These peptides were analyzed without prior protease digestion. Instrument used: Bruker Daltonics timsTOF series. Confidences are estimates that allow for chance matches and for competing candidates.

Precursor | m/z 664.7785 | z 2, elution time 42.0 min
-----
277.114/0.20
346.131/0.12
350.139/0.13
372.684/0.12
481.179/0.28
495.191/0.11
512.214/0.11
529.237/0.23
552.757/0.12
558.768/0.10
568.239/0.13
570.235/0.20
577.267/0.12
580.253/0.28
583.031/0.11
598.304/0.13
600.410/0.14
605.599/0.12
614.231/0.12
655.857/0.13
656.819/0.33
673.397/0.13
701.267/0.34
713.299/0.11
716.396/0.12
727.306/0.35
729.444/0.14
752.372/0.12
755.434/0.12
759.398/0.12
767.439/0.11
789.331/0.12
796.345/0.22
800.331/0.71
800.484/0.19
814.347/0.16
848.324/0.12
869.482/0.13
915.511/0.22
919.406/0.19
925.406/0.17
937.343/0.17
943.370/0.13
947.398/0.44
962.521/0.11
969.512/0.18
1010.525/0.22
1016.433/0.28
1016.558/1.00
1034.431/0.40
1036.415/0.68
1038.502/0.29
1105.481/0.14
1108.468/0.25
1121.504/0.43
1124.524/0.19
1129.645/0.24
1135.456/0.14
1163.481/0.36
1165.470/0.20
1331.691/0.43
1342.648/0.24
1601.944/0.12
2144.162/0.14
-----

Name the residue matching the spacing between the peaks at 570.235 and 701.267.
The residue mass of methionine (M) is 131.040, which matches the gap of 131.032.

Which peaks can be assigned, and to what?
529.237: y4+
1108.468: y9+
570.235: b5+
701.267: b6+
800.331: b7+
947.398: b8+
1034.431: b9+
1163.481: b10+
277.114: y2-H2O+
1016.433: b9-H2O+
919.406: a8+
350.139: internal-PDH
481.179: internal-PDHM
580.253: internal-PDHMV

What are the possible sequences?
GYPDHMVFSEF
Confidence: near certain, 99%

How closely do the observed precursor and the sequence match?
Error -8.9 ppm vs. calculated m/z 664.7844.

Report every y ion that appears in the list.
y4 and y9.

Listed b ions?
b5, b6, b7, b8, b9 and b10.